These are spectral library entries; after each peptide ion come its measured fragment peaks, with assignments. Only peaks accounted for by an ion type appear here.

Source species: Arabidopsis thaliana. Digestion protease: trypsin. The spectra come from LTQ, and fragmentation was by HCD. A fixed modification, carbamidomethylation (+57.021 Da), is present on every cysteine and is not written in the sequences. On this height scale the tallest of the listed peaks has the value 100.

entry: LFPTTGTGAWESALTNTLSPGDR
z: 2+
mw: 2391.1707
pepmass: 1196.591
120.0808/14 imm(F)
159.0911/5 imm(W)
171.1127/8 int(PT-CO)
175.1187/24 y1
181.0971/8 int(PT-H2O)
199.1076/16 int(PT)
201.1245/3 int(LS)
233.1642/24 a2
261.1590/17 b2
282.1441/22 int(PTT-H2O)
300.1551/9 int(PTT)
347.1674/3 y3
357.1774/5 int(PTTG)
427.1920/4 y4-NH3
444.2193/100 y4
458.2252/9 int(PTTGT)
531.2513/58 y5
599.3212/3 b6-H2O
644.3363/12 y6
700.3643/4 b7-H2O
718.3770/3 b7
745.3815/16 y7
828.4283/5 b9-H2O
846.4346/4 b9
859.4255/16 y8
958.4672/3 y19-H2O^2
960.4725/30 y9
1032.5066/3 b10
1057.5089/18 y21-H2O^2
1066.5153/48 y21^2
1073.5558/18 y10
1131.5371/3 y22-NH3^2
1144.5923/13 y11
1231.6237/29 y12
1360.6682/22 y13
1546.7479/23 y14
1617.7831/5 y15
1674.8081/13 y16
1775.8645/5 y17
1832.8821/9 y18
1933.9135/4 y19
Conf.: very high

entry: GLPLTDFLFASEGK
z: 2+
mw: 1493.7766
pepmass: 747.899
102.0553/16 imm(E)
120.0809/76 imm(F)
129.1019/32 y1-H2O
130.0862/15 y1-NH3
143.1178/55 a2
147.1131/24 y1
171.1129/19 b2
204.1340/40 y2
268.1654/33 b3
420.2076/40 y4
491.2451/38 y5
638.3130/45 y6
653.8362/41 y12-H2O^2
662.8420/53 y12^2
751.3974/30 y7
898.4692/26 y8
1013.4921/33 y9
1114.5403/100 y10
1227.6218/25 y11
1324.6715/15 y12
Conf.: very high

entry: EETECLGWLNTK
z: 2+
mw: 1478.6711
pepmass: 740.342
102.0553/26 a1
129.1020/37 y1-H2O
130.0860/23 y1-NH3
133.0426/33 imm(C(cam))
147.1127/46 y1
159.0911/82 imm(W)
231.0963/77 a2
241.0810/36 b2-H2O
248.1596/33 y2
259.0911/39 b2
342.1291/44 b3-H2O
345.1778/12 y3-NH3
362.2024/66 y3
391.1256/20 int(TEC)
471.1665/19 b4-H2O
475.2865/56 y4
661.3723/27 y5
718.3873/100 y6
831.4727/41 y7
991.5002/46 y8
1120.5446/26 y9
1221.5939/21 y10
Conf.: very high

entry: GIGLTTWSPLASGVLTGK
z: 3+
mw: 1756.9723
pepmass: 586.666
129.1024/16 y1-H2O
130.0864/7 y1-NH3
143.1180/100 a2
147.1132/10 y1
159.0918/25 imm(W)
171.1131/33 b2
200.1390/15 a3
201.1242/10 y4-NH3^2
204.1347/12 y2
210.1238/6 b3-H2O
228.1344/36 b3
298.1784/9 int(SPL)
305.1838/25 y3
418.2657/20 y4
471.7845/24 y10^2
525.3063/7 b6-H2O
574.3575/24 y6
661.3896/38 y7
732.4256/45 y8
798.4175/10 b8-H2O
845.5126/9 y9
942.5631/26 y10
1029.5951/13 y11
Conf.: very high